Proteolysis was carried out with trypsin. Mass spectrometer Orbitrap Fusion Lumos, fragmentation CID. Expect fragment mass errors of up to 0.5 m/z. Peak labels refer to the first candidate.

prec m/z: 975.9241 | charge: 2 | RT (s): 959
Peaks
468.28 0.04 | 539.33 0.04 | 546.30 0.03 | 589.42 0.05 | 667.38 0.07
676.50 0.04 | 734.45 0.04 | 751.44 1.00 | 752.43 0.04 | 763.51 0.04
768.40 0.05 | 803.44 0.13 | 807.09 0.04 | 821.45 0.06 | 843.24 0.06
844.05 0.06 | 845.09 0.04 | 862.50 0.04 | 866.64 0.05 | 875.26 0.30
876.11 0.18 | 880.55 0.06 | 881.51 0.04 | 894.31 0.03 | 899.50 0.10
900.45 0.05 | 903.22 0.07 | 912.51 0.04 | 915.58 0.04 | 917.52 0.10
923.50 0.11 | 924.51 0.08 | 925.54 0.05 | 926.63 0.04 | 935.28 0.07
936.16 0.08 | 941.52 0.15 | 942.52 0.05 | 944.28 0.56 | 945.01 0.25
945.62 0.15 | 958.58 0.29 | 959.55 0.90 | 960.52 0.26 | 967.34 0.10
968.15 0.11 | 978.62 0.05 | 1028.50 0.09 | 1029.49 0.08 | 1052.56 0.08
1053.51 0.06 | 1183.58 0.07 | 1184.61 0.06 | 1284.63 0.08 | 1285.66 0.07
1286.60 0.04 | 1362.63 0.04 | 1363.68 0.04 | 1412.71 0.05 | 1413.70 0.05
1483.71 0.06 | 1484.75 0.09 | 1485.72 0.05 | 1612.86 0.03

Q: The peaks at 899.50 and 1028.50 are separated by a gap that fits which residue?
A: The residue matching the gap of 129.00 is glutamate (E), residue mass 129.04.

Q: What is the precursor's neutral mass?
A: By the relation M = (m/z − 1.00728) × 2, M is 1949.834 Da.

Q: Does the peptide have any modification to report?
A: Yes. Reportable: oxidation on M15.

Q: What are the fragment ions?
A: 589.42 = y5, 676.50 = y6, 763.51 = y7, 923.50 = y9, 1052.56 = y10, 1183.58 = y11, 1284.63 = y12, 1412.71 = y13, 1483.71 = y14, 875.26 = y16^2, 468.28 = b4, 539.33 = b5, 667.38 = b6, 768.40 = b7, 899.50 = b8, 1028.50 = b9, 1362.63 = b13, 751.44 = b7-NH3, 752.43 = b7-NH3 iso1, 900.45 = b8 iso1, 1053.51 = y10 iso1, 1184.61 = y11 iso1, 1285.66 = y12 iso1, 1363.68 = b13 iso1, 1413.70 = y13 iso1

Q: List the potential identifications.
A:
1) AMHQAQTMEGCSSPM(+15.99)VVK (confident, 99%)

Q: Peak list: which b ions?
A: b4, b5, b6, b7, b8, b9 and b13.

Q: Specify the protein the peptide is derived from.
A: CUGBP Elav-like family member 1 (CELF1, Q92879), residues 167 to 184.

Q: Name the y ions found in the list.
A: y5, y6, y7, y9, y10, y11, y12, y13, y14 and y16.